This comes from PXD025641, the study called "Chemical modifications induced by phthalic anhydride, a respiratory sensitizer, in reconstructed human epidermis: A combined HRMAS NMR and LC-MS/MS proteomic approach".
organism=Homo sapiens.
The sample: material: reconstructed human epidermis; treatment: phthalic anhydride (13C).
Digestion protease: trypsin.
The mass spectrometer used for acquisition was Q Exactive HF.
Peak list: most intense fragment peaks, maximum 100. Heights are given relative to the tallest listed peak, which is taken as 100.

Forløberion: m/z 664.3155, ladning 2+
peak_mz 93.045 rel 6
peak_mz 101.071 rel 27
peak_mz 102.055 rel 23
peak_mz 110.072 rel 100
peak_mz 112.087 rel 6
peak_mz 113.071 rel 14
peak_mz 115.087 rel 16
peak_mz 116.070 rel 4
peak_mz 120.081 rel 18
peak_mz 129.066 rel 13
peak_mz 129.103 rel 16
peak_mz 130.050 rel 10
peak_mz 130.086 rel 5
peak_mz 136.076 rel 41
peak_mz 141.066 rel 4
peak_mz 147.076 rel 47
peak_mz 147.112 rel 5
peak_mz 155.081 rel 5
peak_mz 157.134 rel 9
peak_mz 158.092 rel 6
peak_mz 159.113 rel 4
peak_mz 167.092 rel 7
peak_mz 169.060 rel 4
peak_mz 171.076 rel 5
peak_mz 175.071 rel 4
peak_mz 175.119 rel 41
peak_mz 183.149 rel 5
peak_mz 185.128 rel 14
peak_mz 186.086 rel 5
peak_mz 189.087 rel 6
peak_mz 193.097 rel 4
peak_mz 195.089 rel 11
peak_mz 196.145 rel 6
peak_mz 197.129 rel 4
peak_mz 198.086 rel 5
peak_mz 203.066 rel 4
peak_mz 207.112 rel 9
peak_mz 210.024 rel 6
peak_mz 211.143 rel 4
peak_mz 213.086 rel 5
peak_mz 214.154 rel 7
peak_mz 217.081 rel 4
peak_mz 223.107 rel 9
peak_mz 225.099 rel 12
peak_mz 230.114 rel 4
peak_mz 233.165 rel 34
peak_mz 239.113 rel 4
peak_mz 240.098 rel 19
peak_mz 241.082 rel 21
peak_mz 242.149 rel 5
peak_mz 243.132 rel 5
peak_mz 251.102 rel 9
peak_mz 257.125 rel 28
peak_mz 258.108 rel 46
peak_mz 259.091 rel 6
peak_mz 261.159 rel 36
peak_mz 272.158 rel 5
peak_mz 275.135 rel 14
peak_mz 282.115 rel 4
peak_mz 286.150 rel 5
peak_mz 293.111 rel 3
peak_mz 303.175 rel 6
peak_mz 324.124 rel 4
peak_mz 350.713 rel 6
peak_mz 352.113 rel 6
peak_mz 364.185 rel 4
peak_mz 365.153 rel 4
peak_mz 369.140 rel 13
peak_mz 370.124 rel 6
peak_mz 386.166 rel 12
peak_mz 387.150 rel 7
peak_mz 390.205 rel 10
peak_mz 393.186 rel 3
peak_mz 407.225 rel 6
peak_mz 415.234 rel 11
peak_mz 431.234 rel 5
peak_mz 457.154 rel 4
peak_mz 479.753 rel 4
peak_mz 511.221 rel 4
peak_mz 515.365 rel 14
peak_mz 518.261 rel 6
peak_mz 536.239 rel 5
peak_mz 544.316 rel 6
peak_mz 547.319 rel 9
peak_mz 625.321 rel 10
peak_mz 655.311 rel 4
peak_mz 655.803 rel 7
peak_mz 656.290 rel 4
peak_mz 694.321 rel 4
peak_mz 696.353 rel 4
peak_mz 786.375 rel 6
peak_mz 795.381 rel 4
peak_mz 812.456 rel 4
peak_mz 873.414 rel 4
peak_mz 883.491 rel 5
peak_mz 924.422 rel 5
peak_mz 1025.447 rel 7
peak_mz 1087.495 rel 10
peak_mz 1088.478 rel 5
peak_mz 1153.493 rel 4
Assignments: 101.071 is Q immonium, 102.055 is E immonium, 112.087 is R-17 immonium, 158.092 is y1-17, 175.119 is y1, 213.086 is a2, 241.082 is b2, 286.150 is y2-17, 303.175 is y2, 350.713 is y5^2+, 352.113 is b3-18, 370.124 is b3, 415.234 is y6^2+, 431.234 is y3, 479.753 is y7^2+, 544.316 is y4, 655.311 is p-18^2+, 655.803 is p-17^2+, 1025.447 is b8, 1153.493 is b9
First choice: (pyro)-QEEEERLQQR - 90%
Chemical formula: C53H86N18O22
Calculated monoisotopic mass: 1326.6164 Da
Mass error: +0.0 ppm
Intensity explained: 20%
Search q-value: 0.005
Source protein: Trichohyalin (TCHH, Q07283)
Neutral mass: 1326.616 Da
Residues whose order the peaks leave open: Q1-E2